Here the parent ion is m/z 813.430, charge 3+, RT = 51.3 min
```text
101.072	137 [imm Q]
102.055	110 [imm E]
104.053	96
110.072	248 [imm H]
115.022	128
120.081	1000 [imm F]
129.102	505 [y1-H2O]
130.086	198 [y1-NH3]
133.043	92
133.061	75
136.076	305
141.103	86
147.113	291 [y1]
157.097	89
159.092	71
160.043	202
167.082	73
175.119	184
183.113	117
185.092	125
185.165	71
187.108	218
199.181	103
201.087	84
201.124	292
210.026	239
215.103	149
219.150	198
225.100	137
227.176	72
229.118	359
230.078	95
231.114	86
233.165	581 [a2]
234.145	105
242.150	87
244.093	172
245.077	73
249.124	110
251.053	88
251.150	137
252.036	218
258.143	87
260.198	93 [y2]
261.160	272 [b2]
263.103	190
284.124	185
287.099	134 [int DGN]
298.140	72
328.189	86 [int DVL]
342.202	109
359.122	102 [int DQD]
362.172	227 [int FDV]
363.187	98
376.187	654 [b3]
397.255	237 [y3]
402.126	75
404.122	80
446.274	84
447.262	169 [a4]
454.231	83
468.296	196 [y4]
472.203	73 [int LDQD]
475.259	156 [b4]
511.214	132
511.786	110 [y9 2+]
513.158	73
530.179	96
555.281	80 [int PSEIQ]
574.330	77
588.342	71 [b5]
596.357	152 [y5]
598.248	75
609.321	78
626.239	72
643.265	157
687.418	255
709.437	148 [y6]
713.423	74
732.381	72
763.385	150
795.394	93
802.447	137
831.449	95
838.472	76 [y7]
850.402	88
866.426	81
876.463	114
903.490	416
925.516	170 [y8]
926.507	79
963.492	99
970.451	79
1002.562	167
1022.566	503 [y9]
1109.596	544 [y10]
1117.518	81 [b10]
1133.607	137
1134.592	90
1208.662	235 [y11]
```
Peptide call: IFDVLDQDGNIVSPSEIQAHLK (confidence 0.90)
Molecular formula: C108H172N28O36
Calculated monoisotopic mass: 2437.2489 Da
Share of listed intensity explained: 47%
Cleavages seen: 16 of 21
Protein's organism: Homo sapiens
Residues whose order the peaks leave open: I1-F2, D6-N10

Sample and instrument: Source species: Homo sapiens. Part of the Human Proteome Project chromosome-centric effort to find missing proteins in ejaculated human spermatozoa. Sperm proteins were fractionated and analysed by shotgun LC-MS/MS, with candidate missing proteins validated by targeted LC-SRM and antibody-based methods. Recorded for this sample: material: ejaculated spermatozoa. Fragmentation: HCD.